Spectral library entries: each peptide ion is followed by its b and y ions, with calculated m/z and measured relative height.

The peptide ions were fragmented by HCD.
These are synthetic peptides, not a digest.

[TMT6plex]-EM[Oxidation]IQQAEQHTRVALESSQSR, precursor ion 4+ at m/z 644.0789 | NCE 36
849.930	100 <y15²⁺>
506.248	89 <b2>
814.411	82 <y14²⁺>
913.959	69 <y16²⁺>
619.332	66 <b3>
749.890	64 <y13²⁺>
685.860	51 <y12²⁺>
617.331	38 <y11²⁺>
747.391	37 <b4>
564.274	30 <y5>
806.400	27 <y7>
359.213	25 <b1>
693.316	22 <y6>
175.119	21 <y1>
877.437	14 <y8>
875.449	12 <b5>
977.988	12 <y17²⁺>
477.242	9 <y4>
976.506	9 <y9>
457.576	7 <y12³⁺>
533.270	7 <b11³⁺>
566.807	6 <y10²⁺>
884.454	5 <b13²⁺>
946.487	5 <b6>
1075.529	5 <b7>
262.151	4 <y2>
390.210	4 <y3>
566.293	4 <b12³⁺>
566.955	4 <y15³⁺>
589.972	3 <b13³⁺>
543.276	2 <y14³⁺>
670.681	2 <b15³⁺>
1203.588	2 <b8>

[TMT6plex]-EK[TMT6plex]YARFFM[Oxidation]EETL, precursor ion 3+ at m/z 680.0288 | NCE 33
233.150	100 <y2>
903.468	55 <b10²⁺>
132.102	49 <y1>
953.992	26 <b11²⁺>
838.947	14 <b9²⁺>
553.840	12 <b5²⁺>
358.739	10 <b2²⁺>
774.426	10 <b8²⁺>
700.908	8 <b7²⁺>
359.213	6 <b1>
440.271	6 <b3²⁺>
475.789	6 <b4²⁺>
362.192	4 <y3>
840.437	4 <y11²⁺>

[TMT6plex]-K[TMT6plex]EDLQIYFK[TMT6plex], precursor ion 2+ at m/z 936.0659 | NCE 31
831.498	100 <b3>
1040.634	80 <y6>
376.276	61 <y1>
927.550	59 <y5>
686.407	54 <y3>
1185.724	46 <b6>
1072.640	42 <b5>
523.344	41 <y2>
1348.788	37 <b7>
1495.856	29 <b8>
587.428	27 <b1>
1284.704	25 <y8>
799.492	24 <y4>
674.897	23 <b7²⁺>
1155.661	22 <y7>
716.471	21 <b2>
944.582	17 <b4>
593.366	16 <b6²⁺>
748.432	14 <b8²⁺>
536.824	12 <b5²⁺>

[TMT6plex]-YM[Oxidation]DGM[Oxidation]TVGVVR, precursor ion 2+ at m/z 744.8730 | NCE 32
175.119	100 <y1>
655.296	83 <b3>
834.450	64 <y8>
529.346	50 <y5>
393.234	46 <b1>
630.393	16 <y6>
1314.627	15 <b10>
430.277	14 <y4>
1116.490	11 <b8>
949.477	10 <y9>
1059.469	10 <b7>
1096.513	10 <y10>
1215.559	10 <b9>
960.400	9 <b6>
274.187	8 <y2>
540.269	8 <b2>
859.353	8 <b5>

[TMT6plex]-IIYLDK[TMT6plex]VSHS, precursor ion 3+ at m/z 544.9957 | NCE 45
456.338	100 <b2>
602.889	81 <b6²⁺>
343.254	79 <b1>
619.402	75 <b3>
847.513	61 <b5>
243.109	43 <y2>
330.141	12 <y3>
732.486	12 <b4>
652.423	11 <b7²⁺>
695.939	8 <b8²⁺>
106.050	2 <y1>

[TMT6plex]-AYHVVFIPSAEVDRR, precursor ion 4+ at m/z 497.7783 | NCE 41
464.271	100 <b2>
301.168	69 <b3²⁺>
465.244	65 <y8²⁺>
601.330	61 <b3>
301.207	32 <b1>
175.119	28 <y1>
331.220	26 <y2>
350.703	24 <b4²⁺>
400.237	12 <b5²⁺>
166.114	11 <y2²⁺>
521.786	10 <y9²⁺>
595.320	10 <y10²⁺>
644.854	10 <y11²⁺>
416.717	7 <y7²⁺>
929.480	7 <y8>
463.261	5 <y12³⁺>
700.398	5 <b4>
273.161	4 <y4²⁺>
473.771	4 <b6²⁺>
373.201	3 <y6²⁺>
545.315	2 <y4>
694.388	2 <y12²⁺>
799.466	2 <b5>
832.427	2 <y7>
446.247	1 <y3>
946.535	1 <b6>

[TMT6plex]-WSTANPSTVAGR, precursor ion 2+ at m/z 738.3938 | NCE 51
175.119	100 <y1>
604.329	89 <b3>
503.282	74 <b2>
675.366	74 <b4>
789.409	73 <b5>
416.250	72 <b1>
232.140	26 <y2>
303.178	26 <y3>
687.378	17 <y7>
402.246	16 <y4>
872.458	5 <y9>
590.326	4 <y6>
801.421	4 <y8>
1060.538	4 <y11>
973.506	3 <y10>

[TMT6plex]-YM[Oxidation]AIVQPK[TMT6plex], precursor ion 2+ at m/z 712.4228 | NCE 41
473.328	100 <y2>
393.234	28 <b1>
376.276	18 <y1>
601.387	12 <y3>
611.306	11 <b3>
700.456	10 <y4>
724.390	9 <b4>
540.269	8 <b2>
813.540	5 <y5>
823.459	4 <b5>
884.577	4 <y6>
951.517	3 <b6>

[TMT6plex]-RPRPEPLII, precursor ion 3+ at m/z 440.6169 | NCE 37
538.332	100 <b7²⁺>
481.790	48 <b6²⁺>
433.264	37 <b5²⁺>
132.102	24 <y1>
245.186	7 <y2>
594.874	7 <b8²⁺>
386.271	4 <b1>
419.263	4 <y7²⁺>
320.216	2 <b3²⁺>
368.743	2 <b4²⁺>
639.425	2 <b3>

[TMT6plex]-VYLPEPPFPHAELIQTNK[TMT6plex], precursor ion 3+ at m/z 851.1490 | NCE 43
605.386	100 <b3>
492.302	84 <b2>
831.481	82 <b5>
329.239	56 <b1>
832.509	36 <y5>
591.366	26 <y3>
719.425	22 <y4>
376.276	21 <y1>
490.319	20 <y2>
1145.673	9 <y8>
1172.655	8 <b8>
945.593	7 <y6>
1074.636	6 <y7>
703.887	5 <b10²⁺>
860.983	4 <y13²⁺>
928.534	4 <b6>
690.396	3 <y10²⁺>
803.927	3 <b12²⁺>
641.869	2 <y9²⁺>
739.406	2 <b11²⁺>
1282.732	2 <y9>
1379.784	2 <y10>

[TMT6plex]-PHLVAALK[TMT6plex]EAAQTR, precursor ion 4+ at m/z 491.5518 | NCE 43
464.282	100 <b2>
232.645	33 <b2²⁺>
644.383	28 <y10²⁺>
289.187	15 <b3²⁺>
577.366	13 <b3>
608.864	13 <y9²⁺>
175.119	12 <y1>
516.804	10 <y7²⁺>
693.917	10 <y11²⁺>
546.299	9 <y5>
573.346	9 <y8²⁺>
338.721	6 <b4²⁺>
475.262	6 <y4>
675.342	5 <y6>
374.239	4 <b5²⁺>
276.167	3 <y2>
327.223	3 <b1>
404.225	2 <y3>
409.758	1 <b6²⁺>
747.471	1 <b5>
750.459	1 <y12²⁺>

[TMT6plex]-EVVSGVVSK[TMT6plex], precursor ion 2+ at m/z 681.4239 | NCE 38
359.213	100 <b1>
458.281	92 <b2>
463.308	64 <y2>
805.498	64 <y6>
557.350	62 <b3>
562.376	47 <y3>
800.472	46 <b6>
904.567	41 <y7>
376.276	34 <y1>
701.403	34 <b5>
718.466	33 <y5>
644.382	27 <b4>
899.540	25 <b7>
1003.635	25 <y8>
661.445	13 <y4>
986.572	9 <b8>